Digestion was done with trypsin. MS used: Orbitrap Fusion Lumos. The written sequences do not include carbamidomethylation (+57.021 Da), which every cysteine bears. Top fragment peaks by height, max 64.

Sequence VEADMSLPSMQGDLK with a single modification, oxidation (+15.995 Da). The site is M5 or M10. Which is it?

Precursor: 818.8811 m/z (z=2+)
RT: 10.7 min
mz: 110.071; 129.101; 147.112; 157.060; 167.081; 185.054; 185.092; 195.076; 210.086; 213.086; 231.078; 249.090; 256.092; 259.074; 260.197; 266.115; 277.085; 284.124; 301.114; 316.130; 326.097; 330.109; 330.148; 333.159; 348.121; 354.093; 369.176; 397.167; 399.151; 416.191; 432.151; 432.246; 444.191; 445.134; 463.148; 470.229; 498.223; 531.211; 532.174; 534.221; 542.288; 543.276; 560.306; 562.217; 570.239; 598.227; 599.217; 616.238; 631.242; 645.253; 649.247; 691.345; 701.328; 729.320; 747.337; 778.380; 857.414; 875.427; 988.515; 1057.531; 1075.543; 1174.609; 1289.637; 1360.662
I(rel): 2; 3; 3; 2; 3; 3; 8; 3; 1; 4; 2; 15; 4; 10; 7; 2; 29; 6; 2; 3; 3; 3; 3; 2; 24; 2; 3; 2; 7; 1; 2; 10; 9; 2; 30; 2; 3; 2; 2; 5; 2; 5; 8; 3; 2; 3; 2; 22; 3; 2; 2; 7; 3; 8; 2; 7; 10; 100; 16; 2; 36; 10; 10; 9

The peptide is VEADM[+15.9949]SLPSMQGDLK; the site is M5. Supporting ion data: y8 at 875.427, y9 at 988.515 and y10 at 1075.543. Fit: M5, not M10.

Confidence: very high
Identified fragments: y8 = 875.427; y10 = 1075.543; internal EADM[+15.9949] = 463.148; internal PSMQGD = 616.238; y9 = 988.515; y8-H2O = 857.414; y4 = 432.246; internal PSMQ = 444.191; y5 = 560.306; internal PS = 185.092; y6 = 691.345; y7 = 778.380; y2 = 260.197; y5-NH3 = 543.276; a5 = 534.221; b5 = 562.217; b5-CH4SO = 498.223; y1 = 147.112; b6-H2O = 631.242; internal PS-H2O = 167.081; internal PSM = 316.130; y1-H2O = 129.101; y5-H2O = 542.288; internal MQGD = 432.151; y10-H2O = 1057.531; internal QGD = 301.114; b6 = 649.247; b4-H2O = 397.167